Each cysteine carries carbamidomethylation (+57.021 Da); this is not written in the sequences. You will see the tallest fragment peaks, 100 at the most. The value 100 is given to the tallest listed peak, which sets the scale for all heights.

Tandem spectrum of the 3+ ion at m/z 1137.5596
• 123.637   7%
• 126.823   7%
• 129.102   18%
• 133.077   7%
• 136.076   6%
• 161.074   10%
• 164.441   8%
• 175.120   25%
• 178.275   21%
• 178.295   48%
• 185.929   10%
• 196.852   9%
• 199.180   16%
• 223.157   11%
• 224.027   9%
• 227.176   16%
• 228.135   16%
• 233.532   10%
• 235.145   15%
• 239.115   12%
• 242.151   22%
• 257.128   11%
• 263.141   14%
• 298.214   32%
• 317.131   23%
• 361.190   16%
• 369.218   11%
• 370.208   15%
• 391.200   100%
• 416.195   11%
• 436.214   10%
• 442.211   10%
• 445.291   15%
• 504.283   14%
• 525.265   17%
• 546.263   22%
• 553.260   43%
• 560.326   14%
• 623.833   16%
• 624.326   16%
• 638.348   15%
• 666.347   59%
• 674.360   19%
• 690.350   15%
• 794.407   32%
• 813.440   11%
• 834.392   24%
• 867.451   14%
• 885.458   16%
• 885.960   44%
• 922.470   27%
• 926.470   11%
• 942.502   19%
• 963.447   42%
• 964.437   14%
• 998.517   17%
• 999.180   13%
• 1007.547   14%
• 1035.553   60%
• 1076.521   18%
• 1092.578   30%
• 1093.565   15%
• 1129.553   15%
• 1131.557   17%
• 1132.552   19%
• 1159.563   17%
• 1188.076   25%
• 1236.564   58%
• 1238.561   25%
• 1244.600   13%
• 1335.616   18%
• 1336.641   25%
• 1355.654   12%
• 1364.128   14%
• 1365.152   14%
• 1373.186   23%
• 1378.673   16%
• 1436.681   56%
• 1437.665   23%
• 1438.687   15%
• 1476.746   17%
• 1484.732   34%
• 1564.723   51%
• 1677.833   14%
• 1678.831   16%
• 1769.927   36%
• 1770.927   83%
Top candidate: GMQVHIQQIGPGMVQQIQTVCIECKGQGER as its M+1 isotope
Confidence: highly likely, 90%
Elemental formula: C141H237N45O45S4
Calculated mass: 3408.6523 Da
Matched intensity: 46%
Order not fixed by the main ion series: G1-Q3, P11-G12, M13-V14, G26-Q27, G28-E29
Peak annotations: 1035.553: b9; 666.347: b6; 1236.564: y10; 1436.681: y12; 1564.723: y13; 553.260: b5; 963.447: y8; 794.407: b7; 1092.578: b10; 922.470: b8; 1188.076: y21^2; 175.120: y1; 834.392: y7; 317.131: b3; 242.151: internal-IQ; 546.263: y5; 674.360: y6; 1335.616: y11; 1076.521: y9; 1476.746: b14; 1131.557: prec-17^3; 1159.563: y20^2; 525.265: a5; 1678.831: y14 iso1; 228.135: internal-QV; 361.190: y3; 623.833: b12^2; 638.348: a6; 1677.833: y14; 1364.128: y24-17^2; 1244.600: y22^2; 416.195: b4; 257.128: internal-QQ; 161.074: a2

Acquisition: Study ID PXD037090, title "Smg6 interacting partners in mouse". In terms of species, the sample is from Mus musculus. Sample details: material: chromatoid body from testis; genotype: control (Smg6 floxed, Ngn3-Cre negative); extract: DDX4 immunoprecipitation (chromatoid body isolation). The digestion used trypsin. Spectra were acquired by HCD fragmentation; the instrument was LTQ Orbitrap Elite.